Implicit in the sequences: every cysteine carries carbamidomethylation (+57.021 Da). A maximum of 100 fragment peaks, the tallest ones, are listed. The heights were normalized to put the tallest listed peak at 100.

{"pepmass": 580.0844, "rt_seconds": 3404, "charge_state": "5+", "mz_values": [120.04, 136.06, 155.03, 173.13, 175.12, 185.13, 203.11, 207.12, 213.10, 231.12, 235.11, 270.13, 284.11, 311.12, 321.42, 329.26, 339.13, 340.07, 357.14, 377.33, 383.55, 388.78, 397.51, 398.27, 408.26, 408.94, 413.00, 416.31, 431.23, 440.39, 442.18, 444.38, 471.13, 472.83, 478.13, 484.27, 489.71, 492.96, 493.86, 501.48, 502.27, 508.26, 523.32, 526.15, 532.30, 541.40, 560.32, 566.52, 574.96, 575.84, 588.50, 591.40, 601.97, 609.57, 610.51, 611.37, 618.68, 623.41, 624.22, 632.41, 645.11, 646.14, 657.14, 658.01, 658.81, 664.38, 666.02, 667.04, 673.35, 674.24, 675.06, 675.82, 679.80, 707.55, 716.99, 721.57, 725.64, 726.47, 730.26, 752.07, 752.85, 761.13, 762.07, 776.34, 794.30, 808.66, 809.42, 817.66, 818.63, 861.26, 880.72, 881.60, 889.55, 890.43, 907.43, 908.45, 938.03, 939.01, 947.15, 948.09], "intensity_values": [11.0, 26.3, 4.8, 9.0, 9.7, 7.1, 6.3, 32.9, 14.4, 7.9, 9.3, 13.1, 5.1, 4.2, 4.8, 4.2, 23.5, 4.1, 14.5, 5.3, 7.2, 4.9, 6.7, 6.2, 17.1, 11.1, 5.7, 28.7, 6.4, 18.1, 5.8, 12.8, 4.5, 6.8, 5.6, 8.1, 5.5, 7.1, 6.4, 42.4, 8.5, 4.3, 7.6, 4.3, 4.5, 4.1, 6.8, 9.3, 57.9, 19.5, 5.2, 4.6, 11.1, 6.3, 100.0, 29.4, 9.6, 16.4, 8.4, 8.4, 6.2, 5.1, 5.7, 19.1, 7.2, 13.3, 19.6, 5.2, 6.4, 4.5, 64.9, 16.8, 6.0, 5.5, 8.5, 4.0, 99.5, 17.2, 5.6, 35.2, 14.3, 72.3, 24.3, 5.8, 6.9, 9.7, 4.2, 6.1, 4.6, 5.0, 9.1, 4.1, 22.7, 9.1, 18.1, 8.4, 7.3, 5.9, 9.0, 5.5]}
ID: AYM[+15.9949]TSHSIPDGSIATEAFGEQRDKLR (99%)
PTMs: oxidation on M3
Theoretical neutral mass: 2895.3821 Da
Matched intensity: 46%
Protein match: OmpA family protein (N4G62_03365, A0ABU5LM94)
Precursor neutral mass: 2895.386 Da
Order not fixed by the main ion series: A1-Y2, M3-S7, G11-S12, A17-F18, G19-E20, Q21-D23, K24-L25
Fragment matches: 120.04 is imm. F | 136.06 is imm. Y | 175.12 is y1 | 207.12 is a2 | 235.11 is b2 | 270.13 is y2-H2O | 408.26 is y6^2 | 416.31 is y3 | 501.48 is y8^2 | 610.51 is y10^2 | 632.41 is b12^2 | 675.06 is y11^2 | 725.64 is y12^2 | 752.07 is y13-H2O^2 | 761.13 is y13^2 | 794.30 is b7 | 889.55 is y16^2 | 907.43 is b8 | 908.45 is b8 M+1 | 947.15 is y17^2

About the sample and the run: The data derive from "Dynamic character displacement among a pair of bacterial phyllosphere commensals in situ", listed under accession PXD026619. The study's record names Rhizobium sp. Leaf68 and Sphingomonas sp. Leaf257. Protease: trypsin. The instrument in this experiment was Orbitrap Fusion; ions were fragmented by HCD. Fragment tolerance: 0.5 m/z.